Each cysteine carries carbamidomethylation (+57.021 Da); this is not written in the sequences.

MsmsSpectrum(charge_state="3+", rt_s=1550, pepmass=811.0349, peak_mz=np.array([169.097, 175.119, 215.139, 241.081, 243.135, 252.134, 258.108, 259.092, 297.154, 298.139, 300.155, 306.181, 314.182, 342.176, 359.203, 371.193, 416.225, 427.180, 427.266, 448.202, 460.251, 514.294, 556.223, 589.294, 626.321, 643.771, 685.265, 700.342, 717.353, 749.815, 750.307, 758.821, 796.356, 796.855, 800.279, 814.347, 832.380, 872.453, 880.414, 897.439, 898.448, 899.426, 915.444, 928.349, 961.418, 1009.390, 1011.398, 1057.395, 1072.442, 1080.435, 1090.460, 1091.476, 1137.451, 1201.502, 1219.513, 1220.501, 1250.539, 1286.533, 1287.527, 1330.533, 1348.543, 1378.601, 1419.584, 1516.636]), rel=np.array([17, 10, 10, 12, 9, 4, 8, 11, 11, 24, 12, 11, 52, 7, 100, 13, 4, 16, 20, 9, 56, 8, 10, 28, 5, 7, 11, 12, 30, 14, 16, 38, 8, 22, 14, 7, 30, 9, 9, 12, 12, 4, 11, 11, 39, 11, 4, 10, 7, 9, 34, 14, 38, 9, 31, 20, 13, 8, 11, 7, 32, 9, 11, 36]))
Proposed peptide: (carb)-AAKLSEGSQPAEEEEDQETPSR (0.99)
PTMs: carbamylation on the N-terminus | Theoretical neutral mass: 2430.0783 Da | Bonds covered: 15 of 21 | Order taken from the database: A1-K3, E6-Q9, P20-S21
Peak identities: y3+ at 359.203, y4+ at 460.251, b3+ at 314.182, y8+ at 961.418, y13++ at 758.821, y13+ at 1516.636, y9+ at 1090.460, y11+ at 1348.543, y10+ at 1219.513, y6+ at 717.353, y7+ at 832.380, y5+ at 589.294, int. PAE at 298.139, b4+ at 427.266, int. PA at 169.097, y13-NH3++ at 750.307, int. PAEE at 427.180, y13-H2O++ at 749.815, int. EE-H2O at 241.081, b9-H2O+ M+1 at 898.448, b9-H2O+ at 897.439, int. EE at 259.092, b9+ at 915.444, y12+ at 1419.584, int. PAEEEE at 685.265, b3-NH3+ at 297.154, y1+ at 175.119, int. PAEEE at 556.223, y10-H2O+ at 1201.502, int. QE at 258.108, b5+ at 514.294, y14-NH3++ at 814.347, y9-H2O+ at 1072.442, y3-NH3+ at 342.176, y11-H2O+ at 1330.533, b6-NH3+ at 626.321

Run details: The sample comes from Homo sapiens. Sample details: strain: LoVo. The protein sample was treated with trypsin for digestion. Ion dissociation was performed by HCD.